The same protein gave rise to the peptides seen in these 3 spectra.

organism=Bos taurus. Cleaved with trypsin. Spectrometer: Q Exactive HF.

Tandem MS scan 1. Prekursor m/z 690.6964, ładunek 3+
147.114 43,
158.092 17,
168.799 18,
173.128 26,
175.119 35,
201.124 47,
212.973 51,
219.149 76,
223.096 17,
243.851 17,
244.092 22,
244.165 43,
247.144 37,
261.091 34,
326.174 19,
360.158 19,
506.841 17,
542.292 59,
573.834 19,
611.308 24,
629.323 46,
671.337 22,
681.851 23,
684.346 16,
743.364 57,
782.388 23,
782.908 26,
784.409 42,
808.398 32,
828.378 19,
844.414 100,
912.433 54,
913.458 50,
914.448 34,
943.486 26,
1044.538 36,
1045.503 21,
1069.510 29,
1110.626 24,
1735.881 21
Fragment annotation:
y(1)+: 147.114
internal TV-CO: 173.128
internal TV: 201.124
b(2)+: 244.092
y(2)+: 244.165
y(5)+: 542.292
y(6)-H2O+: 611.308
y(6)+: 629.323
b(6)+: 671.337
y(7)+: 743.364
b(7)+: 784.409
y(8)+: 844.414
b(8)+: 913.458
y(9)+: 943.486
y(10)+: 1044.538
ID: DQKDIALEITVTNSPSNPK - very high, 99%

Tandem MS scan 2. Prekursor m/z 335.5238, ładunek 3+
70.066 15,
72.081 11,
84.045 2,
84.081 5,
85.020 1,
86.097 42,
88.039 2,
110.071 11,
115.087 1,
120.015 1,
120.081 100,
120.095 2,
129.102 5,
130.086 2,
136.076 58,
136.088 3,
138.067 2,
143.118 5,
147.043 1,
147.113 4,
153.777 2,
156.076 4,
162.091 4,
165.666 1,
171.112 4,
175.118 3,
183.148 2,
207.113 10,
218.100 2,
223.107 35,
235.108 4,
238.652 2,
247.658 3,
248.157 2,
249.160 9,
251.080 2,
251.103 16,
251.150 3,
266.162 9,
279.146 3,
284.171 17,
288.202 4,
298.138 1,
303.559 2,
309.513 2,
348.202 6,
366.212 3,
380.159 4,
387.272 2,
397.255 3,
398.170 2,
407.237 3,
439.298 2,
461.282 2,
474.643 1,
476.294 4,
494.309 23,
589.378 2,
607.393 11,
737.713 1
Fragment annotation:
imm. P: 70.066
imm. K-NH3: 84.081
imm. L/I: 86.097
imm. H: 110.071
imm. F: 120.081
y(1)-H2O+: 129.102
y(1)-NH3+: 130.086
imm. Y: 136.076
y(1)+: 147.113
a(2)+: 207.113
internal SY-CO: 223.107
b(2)+: 235.108
y(4)++: 247.658
internal SY: 251.103
internal IH: 251.150
y(2)-H2O+: 266.162
y(2)+: 284.171
internal PIH: 348.202
b(3)-H2O+: 380.159
y(3)+: 397.255
b(3)+: 398.170
y(4)-H2O+: 476.294
y(4)+: 494.309
y(5)+: 607.393
ID: FSYLPIHK - very high, 99%

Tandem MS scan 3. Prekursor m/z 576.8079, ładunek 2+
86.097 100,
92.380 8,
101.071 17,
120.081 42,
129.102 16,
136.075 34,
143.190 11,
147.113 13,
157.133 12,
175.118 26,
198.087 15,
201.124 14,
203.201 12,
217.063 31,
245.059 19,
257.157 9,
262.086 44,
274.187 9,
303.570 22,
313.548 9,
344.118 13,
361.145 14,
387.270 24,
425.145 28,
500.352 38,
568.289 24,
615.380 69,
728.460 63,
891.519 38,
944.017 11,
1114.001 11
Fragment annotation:
imm. L/I: 86.097
imm. Y: 136.075
y(1)+: 175.118
b(2)-CH4SO+: 198.087
b(2)-NH3+: 245.059
y(2)-NH3+: 257.157
b(2)+: 262.086
y(2)+: 274.187
y(3)+: 387.270
b(3)+: 425.145
y(4)+: 500.352
precursor-NH3++: 568.289
y(5)+: 615.380
y(6)+: 728.460
y(7)+: 891.519
ID: M[Oxidation]NYLDILVR - very high, 99%

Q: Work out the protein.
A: Integrin alpha-6 (ITGA6, E1BFQ6).

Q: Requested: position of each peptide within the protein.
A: FSYLPIHK (691-698), DQKDIALEITVTNSPSNPK (707-725), MNYLDILVR (1007-1015).

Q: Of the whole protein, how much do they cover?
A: They cover 3% of the protein, 36 of its 1130 residues.